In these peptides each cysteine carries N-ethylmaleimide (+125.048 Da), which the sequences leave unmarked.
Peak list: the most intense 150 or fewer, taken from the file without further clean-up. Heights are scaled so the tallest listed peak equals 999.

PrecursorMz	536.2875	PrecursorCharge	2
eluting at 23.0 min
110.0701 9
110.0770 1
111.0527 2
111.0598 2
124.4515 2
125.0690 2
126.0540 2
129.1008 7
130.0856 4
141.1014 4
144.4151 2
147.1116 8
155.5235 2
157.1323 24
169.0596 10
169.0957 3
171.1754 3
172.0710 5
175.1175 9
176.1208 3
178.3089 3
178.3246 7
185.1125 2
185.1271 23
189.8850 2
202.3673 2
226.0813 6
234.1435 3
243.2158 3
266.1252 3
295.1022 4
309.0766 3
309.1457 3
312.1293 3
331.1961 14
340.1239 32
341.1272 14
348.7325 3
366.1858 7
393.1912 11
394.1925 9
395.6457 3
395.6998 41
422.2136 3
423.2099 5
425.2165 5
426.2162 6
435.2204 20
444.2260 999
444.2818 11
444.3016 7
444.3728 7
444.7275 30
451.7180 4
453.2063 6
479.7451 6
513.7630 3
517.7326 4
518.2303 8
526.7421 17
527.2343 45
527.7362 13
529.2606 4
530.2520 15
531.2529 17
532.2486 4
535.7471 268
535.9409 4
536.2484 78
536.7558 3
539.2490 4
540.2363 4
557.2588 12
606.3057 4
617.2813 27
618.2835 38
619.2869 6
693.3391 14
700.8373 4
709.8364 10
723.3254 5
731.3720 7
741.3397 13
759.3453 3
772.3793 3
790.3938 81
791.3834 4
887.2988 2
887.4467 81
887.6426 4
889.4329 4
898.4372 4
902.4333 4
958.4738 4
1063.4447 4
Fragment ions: 147.1116 -> y1 | 234.1435 -> y2 | 331.1961 -> y3 | 606.3057 -> y6 | 693.3391 -> y7 | 790.3938 -> y8 | 395.6998 -> y8++ | 887.4467 -> y9 | 444.2260 -> y9++ | 958.4738 -> y10 | 479.7451 -> y10++ | 185.1271 -> b2 | 129.1008 -> y1-H2O | 130.0856 -> y1-NH3 | 772.3793 -> y8-H2O | 435.2204 -> y9-H2O++ | 157.1323 -> a2 | 141.1014 -> internal-AP-CO | 169.0957 -> internal-AP | 557.2588 -> internal-PPSSST
Proposed peptide: LAPPSSSTPSK
Conf.: probable, 90%
PTMs: none
Formula: C46H78N12O17
Calculated mass: 1070.5608 Da
Mass error: -0.3 ppm
Explained intensity: 60%
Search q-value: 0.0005
Termini: one end was not made by the enzyme
Order taken from the database: S6-T8

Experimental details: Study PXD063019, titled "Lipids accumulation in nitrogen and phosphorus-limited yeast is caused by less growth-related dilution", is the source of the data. The study's record names Yarrowia lipolytica and Rhodotorula toruloides. Sample details: strain: IFO0880; material: cells; method: label-free data-dependent acquisition, Orbitrap Fusion Lumos. Proteins were proteolysed with trypsin. The experiment used HCD for fragmentation.